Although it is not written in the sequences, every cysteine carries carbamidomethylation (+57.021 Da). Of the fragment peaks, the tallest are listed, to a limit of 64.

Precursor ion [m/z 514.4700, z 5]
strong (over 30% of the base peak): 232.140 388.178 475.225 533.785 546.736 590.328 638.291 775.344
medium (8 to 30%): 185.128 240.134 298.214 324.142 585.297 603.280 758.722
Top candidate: ERDALKNPAALLALMWHYAGDGR (90%)
PTMs: none
Error: +2.7 ppm
Matched intensity: 97%
Bonds covered: 9 of 22
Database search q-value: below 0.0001
Protein match: Glucose-6-phosphate isomerase (pgi, Q1CX51)
Organism: Myxococcus xanthus
Precursor neutral mass: 2567.314 Da
Stretches of unproven order: E1-L5, K6-A10, L12-A13, M15-W16, A19-D21, G22-R23
Marked peaks:
  232.140 y_2
  475.225 y_5
  638.291 y_6
  775.344 y_7
  388.178 y_7²⁺
  546.736 y_9²⁺
  603.280 y_10²⁺
  585.297 b_5
  533.785 b_10²⁺
  590.328 b_11²⁺
  185.128 AL internal
  240.134 PAA internal
  298.214 ALL internal
  324.142 WH internal

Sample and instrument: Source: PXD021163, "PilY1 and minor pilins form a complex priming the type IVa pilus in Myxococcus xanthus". Taxonomy: Myxococcus xanthus DK 1622. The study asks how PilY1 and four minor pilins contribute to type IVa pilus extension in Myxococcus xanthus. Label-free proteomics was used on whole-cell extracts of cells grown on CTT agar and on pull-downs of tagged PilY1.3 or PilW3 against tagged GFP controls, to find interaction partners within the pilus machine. Conditions of this sample: strain: DK1622 derivative. Proteins were subjected to digestion with trypsin. The mass spectrometer was Q Exactive.